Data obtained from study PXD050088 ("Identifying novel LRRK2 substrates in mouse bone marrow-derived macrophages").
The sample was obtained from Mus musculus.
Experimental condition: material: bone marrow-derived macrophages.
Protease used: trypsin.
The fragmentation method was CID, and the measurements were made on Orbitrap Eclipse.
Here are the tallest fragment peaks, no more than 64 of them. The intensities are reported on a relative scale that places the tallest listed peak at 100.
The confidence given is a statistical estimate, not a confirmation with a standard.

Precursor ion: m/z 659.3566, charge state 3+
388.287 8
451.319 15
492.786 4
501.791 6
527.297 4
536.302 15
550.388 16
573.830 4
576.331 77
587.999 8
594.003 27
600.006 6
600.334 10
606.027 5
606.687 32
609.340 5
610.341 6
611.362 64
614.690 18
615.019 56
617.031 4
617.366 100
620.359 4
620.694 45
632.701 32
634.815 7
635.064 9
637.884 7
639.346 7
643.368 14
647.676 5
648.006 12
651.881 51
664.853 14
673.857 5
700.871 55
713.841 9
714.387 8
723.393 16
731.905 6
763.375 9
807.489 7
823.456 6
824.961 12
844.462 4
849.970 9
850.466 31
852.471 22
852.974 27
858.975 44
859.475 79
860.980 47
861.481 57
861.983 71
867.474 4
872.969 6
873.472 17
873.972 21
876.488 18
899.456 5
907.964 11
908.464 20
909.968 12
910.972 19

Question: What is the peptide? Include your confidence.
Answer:
1. [TMTpro]-GVDRRNS[Phospho]QEVK[TMTpro] (high, 99%)

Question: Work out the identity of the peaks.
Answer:
* 451.32 = y1
* 550.39 = y2
* 807.49 = y4
* 700.87 = y8^2
* 576.33 = b3
* 501.79 = b6^2
* 713.84 = b9^2
* 763.38 = b10^2
* 573.83 = y7-98^2
* 651.88 = y8-98^2
* 492.79 = b6-18^2
* 536.30 = b7-98^2
* 600.33 = b8-98^2
* 664.85 = b9-98^2
* 714.39 = b10-98^2

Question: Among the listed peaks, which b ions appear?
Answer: b3, b6, b9 and b10.

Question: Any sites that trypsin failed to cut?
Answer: The chain stayed uncut after R4 and R5, which makes 2.